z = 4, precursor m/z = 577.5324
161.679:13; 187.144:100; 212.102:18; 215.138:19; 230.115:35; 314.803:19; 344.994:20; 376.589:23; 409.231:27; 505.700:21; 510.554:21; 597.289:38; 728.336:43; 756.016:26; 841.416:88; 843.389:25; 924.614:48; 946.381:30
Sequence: TIIDMSSANGVDYVIMGMPHR
Assignment confidence: 90%
Chemical formula: C98H159N27O31S3; Precursor error: +6.4 ppm; Intensity explained: 51%; Organism: Mus musculus; Observed mass: 2306.100 Da; Residues the ladder does not order: T1-I2, I3-V14, G17-M18, P19-R21
Ions assigned: a2 at 187.144, b2 at 215.138, y3 at 409.231, y5 at 597.289, y6 at 728.336, y7 at 841.416

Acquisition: This one is from Mus musculus. Conditions of this sample: strain: LLCsr; tumor type: lung cancer; extract: membrane-enriched fraction. Proteins were digested with trypsin. MS2 spectra: HCD, acquired on Q Exactive.